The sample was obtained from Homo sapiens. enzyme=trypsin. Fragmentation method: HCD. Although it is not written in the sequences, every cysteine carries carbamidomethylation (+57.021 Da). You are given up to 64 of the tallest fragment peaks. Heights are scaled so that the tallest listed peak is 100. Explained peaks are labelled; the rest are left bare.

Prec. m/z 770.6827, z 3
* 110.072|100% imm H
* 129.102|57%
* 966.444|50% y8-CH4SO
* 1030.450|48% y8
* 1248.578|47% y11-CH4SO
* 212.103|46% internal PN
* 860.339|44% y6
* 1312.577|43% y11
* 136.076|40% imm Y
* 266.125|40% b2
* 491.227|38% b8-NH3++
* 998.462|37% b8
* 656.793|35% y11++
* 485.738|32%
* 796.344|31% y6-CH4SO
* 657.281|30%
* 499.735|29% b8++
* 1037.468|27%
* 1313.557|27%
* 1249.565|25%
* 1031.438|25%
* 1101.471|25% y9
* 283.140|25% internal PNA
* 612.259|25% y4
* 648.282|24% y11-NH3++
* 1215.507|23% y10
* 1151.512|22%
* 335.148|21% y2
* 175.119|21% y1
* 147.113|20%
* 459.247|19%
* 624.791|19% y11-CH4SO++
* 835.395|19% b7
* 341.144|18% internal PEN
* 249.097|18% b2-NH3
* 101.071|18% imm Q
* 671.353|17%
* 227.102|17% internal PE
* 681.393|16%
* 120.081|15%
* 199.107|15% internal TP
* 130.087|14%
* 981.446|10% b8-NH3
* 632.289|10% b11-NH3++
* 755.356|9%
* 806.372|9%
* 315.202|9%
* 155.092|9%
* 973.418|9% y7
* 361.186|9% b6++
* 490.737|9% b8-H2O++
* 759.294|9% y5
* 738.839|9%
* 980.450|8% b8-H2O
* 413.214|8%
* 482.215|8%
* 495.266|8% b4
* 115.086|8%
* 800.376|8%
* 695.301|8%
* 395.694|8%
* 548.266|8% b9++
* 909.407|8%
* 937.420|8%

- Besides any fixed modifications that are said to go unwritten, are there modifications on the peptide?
  Modified: yes (oxidation on M15).

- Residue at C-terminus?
  Residue: arginine (R).

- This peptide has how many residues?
  Number of residues: 19.

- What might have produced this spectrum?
  HQKTPENYPNAGLTM[+15.9949]NYCR (prob. 0.99)

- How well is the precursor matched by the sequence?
  Error -2.4 ppm vs. calculated m/z 770.6845.

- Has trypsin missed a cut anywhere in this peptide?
  The enzyme failed to cut after K3, giving a count of 1.

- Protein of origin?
  Plasminogen (PLG, P00747), residues 409 to 427.